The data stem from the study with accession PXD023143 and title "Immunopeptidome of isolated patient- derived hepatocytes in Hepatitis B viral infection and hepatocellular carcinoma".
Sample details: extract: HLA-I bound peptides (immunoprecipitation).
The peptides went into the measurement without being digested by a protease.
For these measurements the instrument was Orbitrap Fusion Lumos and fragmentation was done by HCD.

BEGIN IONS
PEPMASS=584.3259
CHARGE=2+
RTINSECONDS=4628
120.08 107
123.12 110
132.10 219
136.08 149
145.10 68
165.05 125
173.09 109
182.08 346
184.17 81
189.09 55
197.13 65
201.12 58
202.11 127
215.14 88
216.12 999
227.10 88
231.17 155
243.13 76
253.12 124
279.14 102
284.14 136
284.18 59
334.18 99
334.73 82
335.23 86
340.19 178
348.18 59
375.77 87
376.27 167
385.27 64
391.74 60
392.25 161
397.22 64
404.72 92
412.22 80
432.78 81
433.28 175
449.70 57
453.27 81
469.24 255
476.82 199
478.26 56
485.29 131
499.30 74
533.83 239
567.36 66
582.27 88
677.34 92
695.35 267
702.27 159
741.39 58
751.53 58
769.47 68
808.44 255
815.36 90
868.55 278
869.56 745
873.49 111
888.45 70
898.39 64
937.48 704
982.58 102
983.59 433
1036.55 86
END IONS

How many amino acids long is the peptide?
10 residues in total.

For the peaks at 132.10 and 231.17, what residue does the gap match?
Peak-to-peak difference 99.07; matches valine (V), residue mass 99.07.

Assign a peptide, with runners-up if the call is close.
{"M[+15.9949]PIHSIIEVL": "confident"}

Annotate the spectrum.
132.10: y1, 231.17: y2, 348.18: b6(2+), 404.72: b7(2+), 469.24: b8(2+), 582.27: b5, 677.34: b6-H2O, 695.35: b6, 808.44: b7, 873.49: b8-CH4SO, 937.48: b8, 1036.55: b9

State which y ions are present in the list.
y1 and y2.